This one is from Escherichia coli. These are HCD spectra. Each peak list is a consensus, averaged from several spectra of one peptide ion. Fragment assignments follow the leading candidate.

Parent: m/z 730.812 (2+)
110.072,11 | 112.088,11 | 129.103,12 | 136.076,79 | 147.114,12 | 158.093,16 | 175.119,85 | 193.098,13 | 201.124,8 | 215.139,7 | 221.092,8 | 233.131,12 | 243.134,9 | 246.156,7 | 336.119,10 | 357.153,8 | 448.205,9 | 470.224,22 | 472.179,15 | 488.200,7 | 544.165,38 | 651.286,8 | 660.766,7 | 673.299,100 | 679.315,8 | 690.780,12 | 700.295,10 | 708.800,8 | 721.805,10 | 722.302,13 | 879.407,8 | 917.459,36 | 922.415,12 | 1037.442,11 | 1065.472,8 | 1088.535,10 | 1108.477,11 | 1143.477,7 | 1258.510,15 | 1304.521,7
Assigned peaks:
112.09 imm(R-NH3)
136.08 imm(Y)
158.09 y1-NH3
175.12 y1
193.10 int GY-CO
221.09 int GY
246.16 y2
336.12 b3
544.17 b5
673.30 y13^2
721.81 precursor-H2O^2
722.30 precursor-NH3^2
917.46 y9
1037.44 y10-NH3
1108.48 y11-NH3
Candidate peptides:
#1 DGYADGWAQAGTAR plus a sodium ion in place of a proton (+21.982 Da), site not determined	high
Species: Escherichia coli